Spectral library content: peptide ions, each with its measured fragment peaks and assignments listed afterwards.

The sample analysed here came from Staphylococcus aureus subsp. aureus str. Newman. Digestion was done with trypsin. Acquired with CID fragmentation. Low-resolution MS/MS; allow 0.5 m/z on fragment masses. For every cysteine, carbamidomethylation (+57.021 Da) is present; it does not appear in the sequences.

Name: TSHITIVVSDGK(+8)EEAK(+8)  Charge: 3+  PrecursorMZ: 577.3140
226.21 / 6 = y2;
308.06 / 3;
326.19 / 4 = b3;
339.35 / 5;
395.21 / 4;
423.23 / 4;
439.21 / 5 = b4;
440.30 / 7 = y8++;
441.35 / 3;
489.75 / 4;
508.00 / 3;
508.83 / 8;
514.69 / 100 = y14+++;
515.36 / 7;
537.75 / 3;
539.59 / 5 = y10++;
540.30 / 4 = b5;
541.18 / 6;
543.72 / 14 = y15+++;
544.71 / 2;
545.92 / 4;
546.93 / 5;
549.36 / 3;
550.92 / 9;
556.68 / 13;
557.46 / 3;
559.47 / 29;
560.32 / 5;
562.72 / 9;
565.48 / 13;
567.60 / 3;
568.66 / 19;
635.49 / 3 = b6-H2O;
637.35 / 3;
646.53 / 26 = y12++;
647.68 / 3;
653.41 / 3 = b6;
654.37 / 5;
659.07 / 4;
677.41 / 4 = y6;
694.50 / 3;
702.96 / 30 = y13++;
703.91 / 3;
734.57 / 2 = b7-H2O;
735.61 / 3;
738.88 / 4;
744.03 / 10 = b14-H2O++;
751.58 / 3;
752.75 / 25 = b14++ or b7;
753.53 / 17;
771.35 / 18 = y14++;
772.08 / 11;
792.45 / 4 = y7;
793.41 / 2 = y7 isotope;
800.76 / 3;
851.55 / 5 = b8;
852.57 / 2 = b8 isotope;
861.31 / 3;
878.58 / 3;
879.56 / 13 = y8;
880.63 / 4 = y8 isotope;
911.54 / 3;
978.59 / 3 = y9;
1066.68 / 3
Chance of being right: 99%